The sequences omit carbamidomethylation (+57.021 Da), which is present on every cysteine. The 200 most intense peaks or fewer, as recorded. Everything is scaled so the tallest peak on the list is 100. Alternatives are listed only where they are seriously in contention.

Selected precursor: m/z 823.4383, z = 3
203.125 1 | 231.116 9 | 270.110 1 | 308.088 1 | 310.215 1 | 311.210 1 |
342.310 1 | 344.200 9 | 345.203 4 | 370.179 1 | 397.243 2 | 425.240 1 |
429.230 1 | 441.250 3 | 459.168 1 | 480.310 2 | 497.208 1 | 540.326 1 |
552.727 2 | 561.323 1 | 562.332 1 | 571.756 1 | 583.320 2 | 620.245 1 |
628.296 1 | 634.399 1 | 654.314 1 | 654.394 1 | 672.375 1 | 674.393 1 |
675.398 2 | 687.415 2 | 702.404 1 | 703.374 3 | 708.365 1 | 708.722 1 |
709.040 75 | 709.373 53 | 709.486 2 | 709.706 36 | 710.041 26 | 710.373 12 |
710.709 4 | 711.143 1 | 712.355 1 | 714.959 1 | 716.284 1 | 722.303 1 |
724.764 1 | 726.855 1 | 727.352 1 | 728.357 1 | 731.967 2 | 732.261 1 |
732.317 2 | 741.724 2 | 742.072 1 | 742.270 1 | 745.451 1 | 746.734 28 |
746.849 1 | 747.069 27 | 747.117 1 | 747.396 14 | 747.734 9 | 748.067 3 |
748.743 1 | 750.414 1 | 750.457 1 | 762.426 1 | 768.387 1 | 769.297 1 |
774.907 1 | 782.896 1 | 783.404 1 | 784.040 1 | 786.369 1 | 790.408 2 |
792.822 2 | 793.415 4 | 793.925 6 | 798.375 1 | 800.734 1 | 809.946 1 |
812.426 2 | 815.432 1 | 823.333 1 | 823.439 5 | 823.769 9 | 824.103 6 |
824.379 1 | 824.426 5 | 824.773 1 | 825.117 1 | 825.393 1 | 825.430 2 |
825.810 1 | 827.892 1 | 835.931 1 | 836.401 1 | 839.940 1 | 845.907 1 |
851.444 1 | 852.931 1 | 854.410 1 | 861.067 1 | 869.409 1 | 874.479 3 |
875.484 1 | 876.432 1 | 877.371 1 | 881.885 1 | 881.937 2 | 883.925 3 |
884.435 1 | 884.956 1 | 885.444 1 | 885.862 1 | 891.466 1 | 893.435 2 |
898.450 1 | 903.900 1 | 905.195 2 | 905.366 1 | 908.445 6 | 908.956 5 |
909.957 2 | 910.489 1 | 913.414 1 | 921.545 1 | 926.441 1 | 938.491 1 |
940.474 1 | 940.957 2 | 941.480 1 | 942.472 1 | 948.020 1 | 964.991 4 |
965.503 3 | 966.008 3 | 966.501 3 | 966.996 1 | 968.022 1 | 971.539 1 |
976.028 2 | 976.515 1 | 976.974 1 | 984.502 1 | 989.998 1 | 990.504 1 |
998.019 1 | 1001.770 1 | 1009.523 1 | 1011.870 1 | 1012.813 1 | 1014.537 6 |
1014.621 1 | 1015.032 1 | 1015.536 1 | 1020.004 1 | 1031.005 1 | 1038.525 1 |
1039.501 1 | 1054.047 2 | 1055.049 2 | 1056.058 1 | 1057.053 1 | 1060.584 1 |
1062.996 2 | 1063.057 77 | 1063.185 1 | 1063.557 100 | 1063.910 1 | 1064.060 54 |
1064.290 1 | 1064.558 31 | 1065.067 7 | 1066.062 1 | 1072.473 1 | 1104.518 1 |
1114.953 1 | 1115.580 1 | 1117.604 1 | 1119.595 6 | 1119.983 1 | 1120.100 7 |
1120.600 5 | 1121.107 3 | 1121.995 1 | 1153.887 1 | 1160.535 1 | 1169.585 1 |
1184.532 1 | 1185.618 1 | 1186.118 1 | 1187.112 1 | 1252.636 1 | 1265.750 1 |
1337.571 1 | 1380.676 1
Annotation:
  561.323 y5
  674.393 y6 +I
  745.451 y7 +A
  874.479 y8 +E
  672.375 y12++
  793.415 y14++ +NQ
  908.445 y16++ +DD
  964.991 y17++ +L
  1014.537 y18++ +V
  1063.057 y19++ +P
  709.040 y19+++
  1119.595 y20++ +I
  746.734 y20+++
  231.116 b2 +VM
  344.200 b3 +I
  441.250 b4 +P
  540.326 b5 +V
  998.019 b18++
  429.230 y8-NH3++
  1054.047 y19-H2O++
  750.414 b7-H2O
  203.125 a2
  823.439 precursor+++
  425.240 int PVLD
  345.203 b3 13C
  709.373 y19+++ 13C
  709.706 y19+++ 13C2
  710.041 y19+++ 13C3
  747.069 y20+++ 13C
  823.769 precursor+++ 13C
  824.103 precursor+++ 13C2
  875.484 y8 13C
  1015.032 y18++ 13C
  1015.536 y18++ 13C2
  1063.557 y19++ 13C
  1064.060 y19++ 13C2
  1064.558 y19++ 13C3
  1120.100 y20++ 13C
  1120.600 y20++ 13C2
  1121.107 y20++ 13C3
Hits: {"VMIPVLDDNQRAEIEAISDLVK": "99%"}
Elemental formula: C107H182N28O36S
Monoisotopic mass: 2467.2992 Da
Precursor error: -2.5 ppm
Share of listed intensity explained: 74%
Bonds covered: 12 of 21
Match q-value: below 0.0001

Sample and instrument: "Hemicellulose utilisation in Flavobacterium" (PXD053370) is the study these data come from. Organism of origin: Flavobacterium sp. F52. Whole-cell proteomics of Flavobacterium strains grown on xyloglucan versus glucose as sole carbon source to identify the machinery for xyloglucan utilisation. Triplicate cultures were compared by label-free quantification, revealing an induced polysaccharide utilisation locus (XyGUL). Conditions of this sample: strain: DSM2064 (UW101); material: whole cells; medium: minimal A medium with glucose. Peptides were generated by digestion with trypsin. MS/MS acquired on Orbitrap Fusion.